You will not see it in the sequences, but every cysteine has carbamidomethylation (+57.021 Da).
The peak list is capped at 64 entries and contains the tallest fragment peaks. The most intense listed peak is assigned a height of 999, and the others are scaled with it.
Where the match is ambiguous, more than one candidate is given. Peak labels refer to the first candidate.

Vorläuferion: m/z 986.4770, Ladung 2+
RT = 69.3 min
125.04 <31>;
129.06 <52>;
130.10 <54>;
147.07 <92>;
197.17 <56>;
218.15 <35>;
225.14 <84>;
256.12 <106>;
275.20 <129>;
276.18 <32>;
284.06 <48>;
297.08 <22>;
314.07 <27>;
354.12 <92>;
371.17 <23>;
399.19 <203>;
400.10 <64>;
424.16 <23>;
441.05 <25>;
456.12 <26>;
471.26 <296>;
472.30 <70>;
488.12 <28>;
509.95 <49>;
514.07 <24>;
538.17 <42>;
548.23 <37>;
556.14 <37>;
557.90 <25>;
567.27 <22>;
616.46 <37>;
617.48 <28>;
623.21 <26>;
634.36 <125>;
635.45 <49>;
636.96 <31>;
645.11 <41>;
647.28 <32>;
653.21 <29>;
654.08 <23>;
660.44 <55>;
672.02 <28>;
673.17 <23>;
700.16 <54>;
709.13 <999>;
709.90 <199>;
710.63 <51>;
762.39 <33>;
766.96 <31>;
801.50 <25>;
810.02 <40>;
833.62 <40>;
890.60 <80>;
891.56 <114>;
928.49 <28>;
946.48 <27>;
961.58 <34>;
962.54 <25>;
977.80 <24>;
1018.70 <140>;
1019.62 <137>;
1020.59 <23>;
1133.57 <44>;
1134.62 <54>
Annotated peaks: 147.07 [y1 +K], 218.15 [y2 +A], 275.20 [y3 +G], 471.26 [y5 +PV], 634.36 [y6 +Y], 762.39 [y7 +K], 833.62 [y8 +A], 890.60 [y9 +G], 961.58 [y10 +A], 1018.70 [y11 +G], 1133.57 [y12 +D], 567.27 [y12++], 660.44 [y13++ +W], 709.13 [y14++ +P], 810.02 [y16++ +SD], 225.14 [b2 +(pyro)-QL], 354.12 [b3 +E], 556.14 [b5 +SD], 653.21 [b6 +P], 129.06 [y1-H2O], 130.10 [y1-NH3], 424.16 [b4-NH3], 538.17 [b5-H2O], 197.17 [a2], 472.30 [y5 isotope], 635.45 [y6 isotope], 962.54 [y10 isotope]
Call: (pyro)-QLESDPWDGAGAKYPVGAK
Confidence: firm, 99%
Could also be: none
Modifications: cyclisation to pyroglutamate on the N-terminus | Monoisotopic mass: 1970.9374 Da | Precursor error: +1.0 ppm | Bond coverage: 15 of 18 | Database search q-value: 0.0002 | Order not shown by the fragments: Q1-L2, S4-D5, P15-V16

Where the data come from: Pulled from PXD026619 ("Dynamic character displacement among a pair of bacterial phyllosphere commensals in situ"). The study covers Rhizobium sp. Leaf68 and Sphingomonas sp. Leaf257. Proteolysis: trypsin. Data were collected with HCD fragmentation on Orbitrap Fusion. Fragments were measured at unit resolution, so match them within 0.5 m/z.